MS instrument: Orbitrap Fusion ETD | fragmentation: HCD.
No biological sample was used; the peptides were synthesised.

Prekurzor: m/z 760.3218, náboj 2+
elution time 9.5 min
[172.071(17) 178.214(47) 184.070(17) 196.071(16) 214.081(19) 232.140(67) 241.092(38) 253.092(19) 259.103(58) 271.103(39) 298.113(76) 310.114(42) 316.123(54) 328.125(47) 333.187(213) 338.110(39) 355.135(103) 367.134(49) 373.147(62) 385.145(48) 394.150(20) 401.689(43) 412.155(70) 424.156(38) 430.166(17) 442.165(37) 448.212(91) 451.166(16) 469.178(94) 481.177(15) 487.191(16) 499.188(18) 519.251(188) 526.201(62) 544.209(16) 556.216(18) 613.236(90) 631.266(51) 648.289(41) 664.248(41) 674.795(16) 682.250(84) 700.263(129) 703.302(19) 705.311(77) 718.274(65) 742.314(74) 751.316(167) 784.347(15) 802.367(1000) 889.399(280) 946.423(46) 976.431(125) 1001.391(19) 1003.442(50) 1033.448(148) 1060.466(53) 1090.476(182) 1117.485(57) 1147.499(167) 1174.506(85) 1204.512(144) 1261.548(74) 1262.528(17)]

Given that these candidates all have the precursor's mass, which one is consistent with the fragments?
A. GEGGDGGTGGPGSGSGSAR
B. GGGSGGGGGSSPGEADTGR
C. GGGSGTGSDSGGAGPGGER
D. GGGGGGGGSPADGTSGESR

Pick B, GGGSGGGGGSSPGEADTGR. Matched b and y ions by option: 2 for A, 25 for B, 8 for C and 6 for D.

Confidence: very strong
Assigned peaks: y8 = 802.37, y9 = 889.40, y3 = 333.19, y5 = 519.25, y12 = 1090.48, y13 = 1147.50, prec-H2O^2 = 751.32, y11 = 1033.45, y14 = 1204.51, b11-H2O = 700.26, y10 = 976.43, b6-H2O = 355.14, b8-H2O = 469.18, y4 = 448.21, b10-H2O = 613.24, y7 = 705.31, b5-H2O = 298.11, y15 = 1261.55, b7-H2O = 412.16, y2 = 232.14, b11 = 718.27, b9-H2O = 526.20, b6 = 373.15, b4 = 259.10, b5 = 316.12, y6 = 648.29, b4-H2O = 241.09, y17^2 = 703.30, b14 = 1001.39, b7 = 430.17, b3 = 172.07, y16^2 = 674.80, b9 = 544.21, b8 = 487.19, y8-H2O = 784.35